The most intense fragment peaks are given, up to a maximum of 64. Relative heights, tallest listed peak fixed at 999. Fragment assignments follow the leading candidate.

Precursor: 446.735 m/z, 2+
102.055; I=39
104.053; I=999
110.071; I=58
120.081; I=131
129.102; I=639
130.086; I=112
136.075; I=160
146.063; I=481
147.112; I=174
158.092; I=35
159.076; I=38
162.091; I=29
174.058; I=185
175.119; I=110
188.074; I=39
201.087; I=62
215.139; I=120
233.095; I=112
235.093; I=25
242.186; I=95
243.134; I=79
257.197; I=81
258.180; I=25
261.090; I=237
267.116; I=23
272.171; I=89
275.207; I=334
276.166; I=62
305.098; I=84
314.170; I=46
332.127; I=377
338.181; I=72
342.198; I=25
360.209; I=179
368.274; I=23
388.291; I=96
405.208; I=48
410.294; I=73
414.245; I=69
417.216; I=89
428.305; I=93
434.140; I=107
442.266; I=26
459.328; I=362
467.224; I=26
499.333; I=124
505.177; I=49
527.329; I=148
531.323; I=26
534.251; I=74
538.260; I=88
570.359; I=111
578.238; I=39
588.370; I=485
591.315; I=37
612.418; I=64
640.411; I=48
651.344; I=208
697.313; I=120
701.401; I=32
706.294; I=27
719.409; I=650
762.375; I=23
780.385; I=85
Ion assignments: y(1) at 147.112; y(2) at 275.207; y(3) at 388.291; y(4) at 459.328; y(5) at 588.370; y(6) at 719.409; y(6)++ at 360.209; b(1) at 174.058; b(2) at 305.098; b(3) at 434.140; b(4) at 505.177; y(1)-H2O at 129.102; y(1)-NH3 at 130.086; y(2)-H2O at 257.197; y(2)-NH3 at 258.180; y(5)-H2O at 570.359; y(6)-H2O at 701.401; a(1) at 146.063; EA internal at 201.087; ME-CO internal at 233.095; IK internal at 242.186; ME internal at 261.090; EAI internal at 314.170; MEA internal at 332.127; EAIK internal at 442.266; immonium E at 102.055; immonium M at 104.053
Rank 1: (ac)-MMEAIKK, 0.99
Modified residues: acetylation on the N-terminus
Formula: C38H69N9O11S2
Matched intensity: 70%
Backbone bonds with an ion: 6 of 6
Protein's organism: Homo sapiens
Measured neutral mass: 891.455 Da
Order not fixed by the main ion series: none
Probable second peptide in the scan: RISGLIYEETR [z=3] - y(1) at 175.119; y(2) at 276.166; y(3) at 405.208; b(4) at 414.245; b(5) at 527.329; y(4) at 534.251; b(6) at 640.411; y(5) at 697.313

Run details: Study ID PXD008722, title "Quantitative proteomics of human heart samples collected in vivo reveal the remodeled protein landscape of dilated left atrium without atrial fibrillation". Derived from Homo sapiens. Conditions of this sample: material: right atrium biopsy; clinical group: mitral valve regurgitation; fraction: 11. The proteins were cleaved with trypsin. MS instrument: Q Exactive | fragmentation: HCD.